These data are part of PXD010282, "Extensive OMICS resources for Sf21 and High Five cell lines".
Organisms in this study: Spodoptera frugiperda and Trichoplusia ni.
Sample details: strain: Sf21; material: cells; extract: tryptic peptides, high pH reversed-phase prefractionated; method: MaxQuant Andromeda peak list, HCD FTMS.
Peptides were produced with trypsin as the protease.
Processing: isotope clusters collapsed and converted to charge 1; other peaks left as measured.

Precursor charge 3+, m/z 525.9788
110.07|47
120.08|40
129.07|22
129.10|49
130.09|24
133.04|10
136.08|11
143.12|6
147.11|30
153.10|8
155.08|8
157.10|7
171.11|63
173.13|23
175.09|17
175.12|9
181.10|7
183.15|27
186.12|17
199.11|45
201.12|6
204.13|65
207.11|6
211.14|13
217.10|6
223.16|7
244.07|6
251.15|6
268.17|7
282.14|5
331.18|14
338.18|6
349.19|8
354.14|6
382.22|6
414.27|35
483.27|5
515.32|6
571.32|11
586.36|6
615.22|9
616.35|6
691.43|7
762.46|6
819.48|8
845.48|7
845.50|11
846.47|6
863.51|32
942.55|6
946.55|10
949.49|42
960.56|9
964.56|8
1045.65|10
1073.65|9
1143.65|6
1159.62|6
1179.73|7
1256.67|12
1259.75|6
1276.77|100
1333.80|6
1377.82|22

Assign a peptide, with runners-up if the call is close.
{"TPTPQRPLVATPIGK": 0.99}

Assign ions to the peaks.
129.10 y1-H2O
130.09 y1-NH3
147.11 y1
171.11 a2
181.10 b2-H2O
183.15 int. PL-CO
186.12 y2-H2O
199.11 b2
204.13 y2
211.14 int. PL
268.17 int. PIG
282.14 b3-H2O
382.22 int. PQR
414.27 y4
483.27 int. TPQR
515.32 y5
586.36 y6
691.43 int. PQRPLV
1179.73 y11
1259.75 y12-NH3
1276.77 y12
1377.82 y13

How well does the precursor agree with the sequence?
That is an error of +0.1 ppm, since the calculated m/z is 525.9788.

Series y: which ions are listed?
y1, y2, y4, y5, y6, y11, y12 and y13.

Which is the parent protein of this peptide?
Splicing factor ESS-2 homolog (LOC118275142, A0A9R0DDG9, Spodoptera frugiperda), residues 428 to 442; number of other genes with the same peptide: 1.

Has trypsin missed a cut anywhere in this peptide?
Zero missed sites.